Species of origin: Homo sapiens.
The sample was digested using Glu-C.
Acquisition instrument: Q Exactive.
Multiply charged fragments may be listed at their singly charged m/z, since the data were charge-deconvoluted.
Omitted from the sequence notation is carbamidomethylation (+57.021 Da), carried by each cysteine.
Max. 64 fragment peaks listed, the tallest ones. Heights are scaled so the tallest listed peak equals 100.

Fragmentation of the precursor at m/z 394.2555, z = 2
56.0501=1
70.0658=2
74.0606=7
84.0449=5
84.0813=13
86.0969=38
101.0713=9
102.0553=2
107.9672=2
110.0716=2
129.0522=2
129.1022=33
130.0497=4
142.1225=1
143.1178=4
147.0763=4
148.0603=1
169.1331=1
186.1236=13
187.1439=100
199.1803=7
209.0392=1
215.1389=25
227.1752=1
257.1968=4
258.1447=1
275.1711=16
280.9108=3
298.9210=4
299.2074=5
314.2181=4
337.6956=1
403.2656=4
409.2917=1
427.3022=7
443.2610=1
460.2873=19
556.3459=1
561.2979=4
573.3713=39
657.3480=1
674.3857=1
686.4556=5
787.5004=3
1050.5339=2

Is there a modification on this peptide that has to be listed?
No, none to report.

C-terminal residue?
Residue: glutamine (Q).

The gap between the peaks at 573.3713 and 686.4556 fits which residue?
Subtraction gives 113.0843, which matches the residue mass of leucine or isoleucine (L/I) (113.0841).

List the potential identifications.
- TLIGKKQ (confident, 99%)

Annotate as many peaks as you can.
187.1439 (a2); 573.3713 (y5); 86.0969 (L/I immonium); 215.1389 (b2); 460.2873 (y4); 275.1711 (y2); 186.1236 (int GK); 84.0813 (K-NH3 immonium); 101.0713 (Q immonium); 74.0606 (a1); 427.3022 (int IGKK); 199.1803 (int LI-CO); 299.2074 (int IGK); 686.4556 (y6); 84.0449 (Q-NH3 immonium); 314.2181 (int GKK); 147.0763 (y1); 257.1968 (int KK); 130.0497 (y1-NH3); 403.2656 (y3); 787.5004 (prec); 258.1447 (y2-NH3); 556.3459 (y5-NH3); 227.1752 (int LI); 443.2610 (y4-NH3)